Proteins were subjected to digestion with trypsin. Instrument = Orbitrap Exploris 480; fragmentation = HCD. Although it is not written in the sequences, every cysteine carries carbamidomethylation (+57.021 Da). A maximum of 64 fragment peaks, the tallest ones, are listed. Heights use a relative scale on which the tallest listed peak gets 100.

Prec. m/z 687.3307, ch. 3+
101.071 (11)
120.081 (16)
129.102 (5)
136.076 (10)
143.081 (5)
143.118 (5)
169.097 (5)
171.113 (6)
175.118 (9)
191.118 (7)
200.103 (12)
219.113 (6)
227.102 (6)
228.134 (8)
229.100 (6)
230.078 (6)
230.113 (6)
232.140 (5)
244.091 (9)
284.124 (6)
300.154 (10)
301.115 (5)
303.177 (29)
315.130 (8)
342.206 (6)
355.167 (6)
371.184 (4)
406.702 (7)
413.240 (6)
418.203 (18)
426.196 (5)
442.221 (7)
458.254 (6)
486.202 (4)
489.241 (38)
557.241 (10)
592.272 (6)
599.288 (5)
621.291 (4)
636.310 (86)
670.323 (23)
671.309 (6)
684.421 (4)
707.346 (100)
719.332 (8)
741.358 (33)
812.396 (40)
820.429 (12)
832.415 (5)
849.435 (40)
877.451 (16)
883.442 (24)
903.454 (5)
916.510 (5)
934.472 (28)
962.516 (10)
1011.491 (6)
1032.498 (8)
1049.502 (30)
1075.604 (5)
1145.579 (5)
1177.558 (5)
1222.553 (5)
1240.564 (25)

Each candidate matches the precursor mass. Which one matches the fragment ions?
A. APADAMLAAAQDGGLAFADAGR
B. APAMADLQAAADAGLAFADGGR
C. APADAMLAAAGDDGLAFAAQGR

Select A (APADAMLAAAQDGGLAFADAGR). The matched b and y ions number 21 for A, 9 for B and 11 for C.

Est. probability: 98%
Fragment assignments: y1 at 175.12; y2 at 232.14; y3 at 303.18; y4 at 418.20; y5 at 489.24; y6 at 636.31; y7 at 707.35; y8 at 820.43; y9 at 877.45; y10 at 934.47; y11 at 1049.50; y12 at 1177.56; b2 at 169.10; b5 at 426.20; b6 at 557.24; b7 at 670.32; b8 at 741.36; b9 at 812.40; b10 at 883.44; b11 at 1011.49; b14 at 1240.56; b14-H2O at 1222.55; int AA at 143.08; int GL-CO at 143.12; int GL at 171.11; int AF-CO at 191.12; int AQ at 200.10; int AF at 219.11; int GGL at 228.13; int DGG at 230.08; int QD at 244.09; int PAD at 284.12; int QDG at 301.12; int AQD at 315.13; int PADAM at 486.20; int PADAML at 599.29; imm. Q at 101.07; imm. F at 120.08
Likely interfering peptide: EGLLLPVDDYIK (2+), giving b3 at 300.15; b4 at 413.24; y7 at 849.44; y8 at 962.52; y9 at 1075.60